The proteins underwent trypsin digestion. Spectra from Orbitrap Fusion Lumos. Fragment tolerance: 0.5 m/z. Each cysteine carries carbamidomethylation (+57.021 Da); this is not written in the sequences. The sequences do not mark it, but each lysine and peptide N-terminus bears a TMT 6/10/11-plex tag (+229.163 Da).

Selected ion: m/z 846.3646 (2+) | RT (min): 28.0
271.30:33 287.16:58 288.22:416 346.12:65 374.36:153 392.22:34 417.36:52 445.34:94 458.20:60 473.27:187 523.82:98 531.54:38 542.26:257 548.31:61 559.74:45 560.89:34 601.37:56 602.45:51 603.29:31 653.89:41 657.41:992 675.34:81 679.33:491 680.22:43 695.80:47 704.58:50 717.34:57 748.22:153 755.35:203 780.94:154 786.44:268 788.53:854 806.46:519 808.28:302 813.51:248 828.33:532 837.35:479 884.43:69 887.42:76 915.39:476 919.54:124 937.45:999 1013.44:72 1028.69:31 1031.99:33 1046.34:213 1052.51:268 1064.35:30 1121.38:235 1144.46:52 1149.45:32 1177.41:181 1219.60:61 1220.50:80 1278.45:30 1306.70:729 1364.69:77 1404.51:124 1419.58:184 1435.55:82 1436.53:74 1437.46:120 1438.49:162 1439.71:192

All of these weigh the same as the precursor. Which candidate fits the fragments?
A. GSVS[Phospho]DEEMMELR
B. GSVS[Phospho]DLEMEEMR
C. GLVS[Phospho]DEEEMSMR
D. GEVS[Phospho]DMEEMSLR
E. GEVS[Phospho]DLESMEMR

GSVS[Phospho]DEEMMELR, labeled A. The b and y ion matches total 16 for A, 7 for B, 3 for C, 4 for D and 2 for E.

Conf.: near certain
Peak labels: y2-NH3 (271.30); b1 (287.16); y2 (288.22); a2 (346.12); b2 (374.36); y3 (417.36); a3 (445.34); b3 (473.27); b4-H3PO4 (542.26); y4 (548.31); y9-H2O 2+ (601.37); b5-H3PO4 (657.41); y5 (679.33); y5 13C (680.22); b5 (755.35); b6-H3PO4 (786.44); y6 (808.28); p-H2O 2+ (837.35); b6 (884.43); b7-H3PO4 (915.39); y7 (937.45); b7 (1013.44); b8-H3PO4 (1046.34); y8 (1052.51); y9-H3PO4 (1121.38); b8 (1144.46); b9-H3PO4 (1177.41); y9 (1219.60); y10-H3PO4 (1220.50); b10-H3PO4 (1306.70); b10 (1404.51); b11-H3PO4 (1419.58)